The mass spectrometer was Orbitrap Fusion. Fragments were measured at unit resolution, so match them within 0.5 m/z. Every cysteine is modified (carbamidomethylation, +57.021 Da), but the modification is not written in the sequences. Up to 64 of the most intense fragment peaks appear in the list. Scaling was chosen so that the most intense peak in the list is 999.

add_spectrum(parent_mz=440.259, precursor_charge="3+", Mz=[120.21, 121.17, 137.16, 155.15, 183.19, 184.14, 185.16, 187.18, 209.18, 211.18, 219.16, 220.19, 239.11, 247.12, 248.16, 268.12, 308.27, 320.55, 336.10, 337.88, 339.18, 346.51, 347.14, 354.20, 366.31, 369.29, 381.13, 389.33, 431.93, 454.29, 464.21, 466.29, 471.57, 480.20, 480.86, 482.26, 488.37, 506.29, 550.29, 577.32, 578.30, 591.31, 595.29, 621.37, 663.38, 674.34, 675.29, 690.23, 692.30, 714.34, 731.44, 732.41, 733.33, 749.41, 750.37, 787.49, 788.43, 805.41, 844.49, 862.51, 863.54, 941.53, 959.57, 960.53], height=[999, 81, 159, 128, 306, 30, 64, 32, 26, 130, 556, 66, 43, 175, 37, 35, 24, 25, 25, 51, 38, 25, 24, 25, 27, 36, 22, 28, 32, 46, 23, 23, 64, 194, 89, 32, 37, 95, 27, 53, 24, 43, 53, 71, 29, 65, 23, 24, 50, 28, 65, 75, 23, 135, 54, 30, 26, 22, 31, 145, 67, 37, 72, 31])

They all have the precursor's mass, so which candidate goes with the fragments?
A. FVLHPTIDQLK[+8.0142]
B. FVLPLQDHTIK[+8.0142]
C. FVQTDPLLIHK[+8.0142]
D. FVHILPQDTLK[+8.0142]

B fits best.

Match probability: 99%
Fragment ions: 155.15 (y1) | 369.29 (y3) | 506.29 (y4) | 621.37 (y5) | 749.41 (y6) | 862.51 (y7) | 431.93 (y7(2+)) | 959.57 (y8) | 480.20 (y8(2+)) | 247.12 (b2) | 137.16 (y1-H2O) | 731.44 (y6-H2O) | 844.49 (y7-H2O) | 219.16 (a2) | 120.21 (immonium F) | 750.37 (y6+i) | 863.54 (y7+i) | 960.53 (y8+i)